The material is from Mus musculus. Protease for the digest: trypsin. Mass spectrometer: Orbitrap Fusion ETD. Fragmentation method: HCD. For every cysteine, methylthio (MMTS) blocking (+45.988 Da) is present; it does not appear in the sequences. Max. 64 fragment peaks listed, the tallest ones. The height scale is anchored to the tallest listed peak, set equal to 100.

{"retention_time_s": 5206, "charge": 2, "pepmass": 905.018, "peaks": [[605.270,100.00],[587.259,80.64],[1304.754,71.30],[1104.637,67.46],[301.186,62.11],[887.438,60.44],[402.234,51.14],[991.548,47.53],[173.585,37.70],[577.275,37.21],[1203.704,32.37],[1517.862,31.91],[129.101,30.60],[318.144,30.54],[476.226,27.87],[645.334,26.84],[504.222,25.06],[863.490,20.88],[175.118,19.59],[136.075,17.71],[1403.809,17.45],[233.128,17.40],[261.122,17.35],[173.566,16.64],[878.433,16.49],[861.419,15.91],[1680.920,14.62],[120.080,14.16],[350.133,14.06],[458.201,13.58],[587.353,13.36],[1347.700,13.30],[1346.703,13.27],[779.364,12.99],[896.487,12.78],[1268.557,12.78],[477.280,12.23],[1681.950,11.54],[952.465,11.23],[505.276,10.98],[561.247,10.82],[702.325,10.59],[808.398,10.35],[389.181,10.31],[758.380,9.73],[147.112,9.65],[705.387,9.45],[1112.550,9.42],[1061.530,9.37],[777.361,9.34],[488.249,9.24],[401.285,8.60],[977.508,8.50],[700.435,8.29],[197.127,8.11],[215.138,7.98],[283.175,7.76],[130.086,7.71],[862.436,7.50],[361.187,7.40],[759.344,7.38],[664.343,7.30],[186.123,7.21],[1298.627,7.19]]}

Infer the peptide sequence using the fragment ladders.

For the precursor at m/z 905.018 in charge state 2+, the neutral mass is 1808.021 Da.

Here is the y series, read from the C-terminus and starting from water plus a proton (19.018):
y1 175.118: +156.100 = R
y3 401.285: +226.167 = maybe L/I + L/I
y ion 587.353: +186.068 = a gap, perhaps W, or A + D, or E + G
y ion 700.435: +113.082 = L/I
y ion 863.490: +163.055 = Y
y ion 991.548: +128.058 = Q
y ion 1104.637: +113.089 = L/I
y ion 1203.704: +99.067 = V
y ion 1304.754: +101.050 = T
y ion 1403.809: +99.055 = V
y ion 1517.862: +114.053 = N
y ion 1680.920: +163.058 = Y
Interval from the last y ion to the full peptide (MH+): 128.11 = K

b ions in order from the N-terminus, measured from a proton (1.007):
b ion 505.276: +504.269 = residues left unassigned
b ion 705.387: +200.111 = a gap, perhaps L/I + S, or T + V

Partial sequence: KYNVTVLQYL(186.068 Da)(226.167 Da)R. Leu and Ile weigh the same, so both are written L.

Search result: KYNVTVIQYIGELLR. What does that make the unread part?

GE weighs 186.064, for the gap of 186.068.
LL weighs 226.168, for the gap of 226.167.
Peptide mass: 1808.020 Da (calculated).

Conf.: 0.99
Explained peaks: y1 (175.118), y3 (401.285), y5 (587.353), y6 (700.435), y7 (863.490), y8 (991.548), y9 (1104.637), y10 (1203.704), y11 (1304.754), y12 (1403.809), y13 (1517.862), y14 (1680.920), b4 (505.276), b6 (705.387), b3-NH3 (389.181), b4-NH3 (488.249), a4 (477.280), precursor-NH3 2+ (896.487), immonium Y (136.075)